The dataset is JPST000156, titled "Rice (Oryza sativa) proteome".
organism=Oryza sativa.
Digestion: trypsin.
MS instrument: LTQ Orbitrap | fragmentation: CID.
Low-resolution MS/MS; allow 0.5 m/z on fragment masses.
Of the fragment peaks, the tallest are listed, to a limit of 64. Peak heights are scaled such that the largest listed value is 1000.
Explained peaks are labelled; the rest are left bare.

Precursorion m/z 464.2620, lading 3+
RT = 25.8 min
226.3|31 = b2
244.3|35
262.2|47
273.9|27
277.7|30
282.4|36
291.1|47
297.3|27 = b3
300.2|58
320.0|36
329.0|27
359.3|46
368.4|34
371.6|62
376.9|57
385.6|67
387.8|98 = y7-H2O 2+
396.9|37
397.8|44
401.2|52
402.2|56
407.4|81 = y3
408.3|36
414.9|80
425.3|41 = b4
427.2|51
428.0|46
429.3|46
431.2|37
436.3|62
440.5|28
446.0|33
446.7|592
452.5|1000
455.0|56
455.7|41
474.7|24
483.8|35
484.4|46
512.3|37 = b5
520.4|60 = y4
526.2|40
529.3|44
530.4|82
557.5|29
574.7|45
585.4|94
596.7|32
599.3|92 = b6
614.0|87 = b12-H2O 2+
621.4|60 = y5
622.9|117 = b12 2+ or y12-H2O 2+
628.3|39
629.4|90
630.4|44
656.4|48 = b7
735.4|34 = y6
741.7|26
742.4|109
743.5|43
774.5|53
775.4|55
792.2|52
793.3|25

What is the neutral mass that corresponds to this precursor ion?
The neutral mass is 1389.764 Da, from (m/z − 1.00728) × 3.

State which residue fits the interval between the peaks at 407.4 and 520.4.
The gap comes to 113.0. The residue that fits is leucine or isoleucine (L/I), residue mass 113.1.

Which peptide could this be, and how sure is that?
KPAQSSGNTIFIK 99%

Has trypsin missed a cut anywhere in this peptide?
None present.

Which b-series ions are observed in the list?
b2, b3, b4, b5, b6 and b7.

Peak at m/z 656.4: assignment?
The peak at m/z 656.4 is the ion b7, which here means the first 7 residues (KPAQSSG), charge 1+.

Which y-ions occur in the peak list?
y3, y4, y5 and y6.